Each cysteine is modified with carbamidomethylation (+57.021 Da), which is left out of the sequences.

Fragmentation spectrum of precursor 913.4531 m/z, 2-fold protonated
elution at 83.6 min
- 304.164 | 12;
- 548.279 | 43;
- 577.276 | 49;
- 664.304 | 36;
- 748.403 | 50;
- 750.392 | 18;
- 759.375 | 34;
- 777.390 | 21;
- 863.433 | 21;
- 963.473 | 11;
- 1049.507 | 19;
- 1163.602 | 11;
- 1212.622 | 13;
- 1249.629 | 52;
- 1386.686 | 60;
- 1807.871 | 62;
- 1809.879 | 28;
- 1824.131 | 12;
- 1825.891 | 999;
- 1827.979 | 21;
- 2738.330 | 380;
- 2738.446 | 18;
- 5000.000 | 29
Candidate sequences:
1) [-17.0265]-QTNLHSLWDTVMIER, probability 99%
Precursor mass error: +4.8 ppm | Intensity explained: 71% | Bonds covered: 9 of 14 | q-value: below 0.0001
Assignments:
304.16	y2
548.28	y4
577.28	b5
664.30	b6
748.40	y6
750.39	y12²⁺
759.38	b7-H2O
777.39	b7
863.43	y7
963.47	b8
1049.51	y8
1249.63	y10
1386.69	y11
1825.89	precursor

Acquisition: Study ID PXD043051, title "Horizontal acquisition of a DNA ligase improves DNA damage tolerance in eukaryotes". The sample comes from Adineta vaga. Experimental condition: material: whole animal soluble protein extract. Protease used: trypsin. The instrument in this experiment was timsTOF Pro.